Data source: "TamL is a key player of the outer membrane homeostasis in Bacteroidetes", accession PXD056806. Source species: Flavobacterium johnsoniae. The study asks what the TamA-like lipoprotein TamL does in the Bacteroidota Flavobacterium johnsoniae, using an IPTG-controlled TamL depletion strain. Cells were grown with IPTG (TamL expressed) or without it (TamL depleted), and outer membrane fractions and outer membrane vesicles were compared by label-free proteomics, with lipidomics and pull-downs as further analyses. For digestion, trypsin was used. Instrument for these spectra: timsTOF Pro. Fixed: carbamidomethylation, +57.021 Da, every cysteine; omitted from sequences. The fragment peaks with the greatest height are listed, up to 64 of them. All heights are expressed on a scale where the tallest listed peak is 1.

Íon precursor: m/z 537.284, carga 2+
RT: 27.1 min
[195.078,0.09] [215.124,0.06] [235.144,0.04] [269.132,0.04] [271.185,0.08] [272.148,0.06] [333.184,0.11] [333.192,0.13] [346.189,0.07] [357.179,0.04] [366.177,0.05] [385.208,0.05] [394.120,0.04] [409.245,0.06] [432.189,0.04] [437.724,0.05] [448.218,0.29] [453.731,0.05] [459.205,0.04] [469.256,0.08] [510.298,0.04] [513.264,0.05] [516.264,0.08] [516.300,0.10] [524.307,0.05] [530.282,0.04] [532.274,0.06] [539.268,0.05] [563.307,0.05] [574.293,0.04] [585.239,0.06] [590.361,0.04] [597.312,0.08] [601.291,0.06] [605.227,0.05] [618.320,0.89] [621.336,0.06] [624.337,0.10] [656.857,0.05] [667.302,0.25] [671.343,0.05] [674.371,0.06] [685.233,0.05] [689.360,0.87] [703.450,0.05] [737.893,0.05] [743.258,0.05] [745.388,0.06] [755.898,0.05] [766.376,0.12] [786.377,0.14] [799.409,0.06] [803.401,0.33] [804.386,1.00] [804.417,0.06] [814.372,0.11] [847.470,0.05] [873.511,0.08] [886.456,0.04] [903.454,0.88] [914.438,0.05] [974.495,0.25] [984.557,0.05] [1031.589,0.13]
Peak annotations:
272.148: y5-H2O^2
333.192: y3
357.179: AVN[Deamidated]A internal
385.208: b4
448.218: y4
513.264: b6
601.291: y6-NH3
618.320: y6
671.343: y7-H2O
689.360: y7
786.377: y8-H2O
804.386: y8
903.454: y9
974.495: y10
What it could be:
- VAVN[Deamidated]AGIDASR, very high
Share of listed intensity explained: 57%
Bond coverage: 8 of 10
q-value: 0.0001
Precursor neutral mass: 1072.553 Da